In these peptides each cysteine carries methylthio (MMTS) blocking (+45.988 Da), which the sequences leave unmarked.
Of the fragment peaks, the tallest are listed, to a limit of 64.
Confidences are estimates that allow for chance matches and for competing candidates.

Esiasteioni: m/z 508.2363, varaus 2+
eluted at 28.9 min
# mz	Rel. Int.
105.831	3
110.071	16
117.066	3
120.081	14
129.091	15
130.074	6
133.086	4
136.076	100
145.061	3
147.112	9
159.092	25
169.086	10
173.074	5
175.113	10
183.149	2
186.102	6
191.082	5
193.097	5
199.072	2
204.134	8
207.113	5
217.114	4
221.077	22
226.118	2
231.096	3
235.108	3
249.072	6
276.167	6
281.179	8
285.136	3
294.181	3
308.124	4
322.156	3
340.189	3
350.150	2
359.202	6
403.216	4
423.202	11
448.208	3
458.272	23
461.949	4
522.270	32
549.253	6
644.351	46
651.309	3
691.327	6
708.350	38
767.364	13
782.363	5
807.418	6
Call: SGYWVM(+15.99)TR (very strong, 98%)
Modified residues: oxidation on M6 | Error: -1.2 ppm | From protein: Lectin-like protein At1g53070 (At1g53070, Q9LNN2) | Position in protein: 181-188 | Organism: Arabidopsis thaliana | Residues the ladder does not order: S1-G2, T7-R8
Assignments: 117.066 (a(2)); 136.076 (immonium Y); 145.061 (b(2)); 159.092 (immonium W); 276.167 (y(2)); 308.124 (b(3)); 322.156 (internal YW-CO); 350.150 (internal YW); 359.202 (y(3)-CH4SO); 423.202 (y(3)); 458.272 (y(4)-CH4SO); 522.270 (y(4)); 644.351 (y(5)-CH4SO); 691.327 (y(5)-NH3); 708.350 (y(5)); 807.418 (y(6)-CH4SO)

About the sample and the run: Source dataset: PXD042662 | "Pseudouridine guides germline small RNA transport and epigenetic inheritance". Sample origin: Arabidopsis thaliana. Sample details: extract: anti-GFP immunoprecipitation. Protein digestion was performed with trypsin. The spectra were recorded on Orbitrap Exploris 480.